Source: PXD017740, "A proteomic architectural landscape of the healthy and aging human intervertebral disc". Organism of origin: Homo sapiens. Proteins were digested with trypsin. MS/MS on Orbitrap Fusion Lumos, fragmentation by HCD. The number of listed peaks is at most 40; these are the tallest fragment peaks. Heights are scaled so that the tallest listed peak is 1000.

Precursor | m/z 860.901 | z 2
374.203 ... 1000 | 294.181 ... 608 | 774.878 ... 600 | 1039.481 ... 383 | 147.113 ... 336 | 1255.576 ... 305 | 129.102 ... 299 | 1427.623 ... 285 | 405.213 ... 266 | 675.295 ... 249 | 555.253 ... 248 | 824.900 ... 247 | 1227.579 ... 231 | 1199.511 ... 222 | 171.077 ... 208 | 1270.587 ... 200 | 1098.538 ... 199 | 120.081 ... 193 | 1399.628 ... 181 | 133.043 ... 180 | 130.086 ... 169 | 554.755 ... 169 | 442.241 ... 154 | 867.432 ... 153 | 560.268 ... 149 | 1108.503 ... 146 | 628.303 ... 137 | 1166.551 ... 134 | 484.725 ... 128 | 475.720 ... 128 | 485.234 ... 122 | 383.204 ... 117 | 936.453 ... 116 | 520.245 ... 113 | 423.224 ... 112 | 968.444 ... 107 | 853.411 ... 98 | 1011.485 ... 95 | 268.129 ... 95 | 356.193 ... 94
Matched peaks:
ion	m/z
y1 +K	147.113
y2 +F	294.181
y3 +E	423.224
y11	1166.551
y14²⁺ +PER	774.878
b4	555.253
b9	968.444
b9²⁺	484.725
b10 +A	1039.481
b10²⁺	520.245
b11 +C[Carbamidomethyl]	1199.511
b13 +VE	1427.623
y1-H2O	129.102
y1-NH3	130.086
y3-H2O	405.213
b9-H2O²⁺	475.720
a10	1011.485
a13	1399.628
int(PER)	383.204
int(PGTSAA)	485.234
F immonium	120.081
C(cam) immonium	133.043
Call: [Carbamidomethyl]-DPERPGTSAAC[Carbamidomethyl]VEFK
Assignment confidence: probable, 85%
Other possibilities: none
PTMs: carbamidomethylation on the N-terminus and carbamidomethylation on C11
Formula: C72H113N21O26S
Share of listed intensity explained: 56%
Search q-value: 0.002
Protein: Cartilage intermediate layer protein 2 (CILP2, Q8IUL8)
Neutral mass: 1719.787 Da
Stretches of unproven order: P2-R4, P5-A9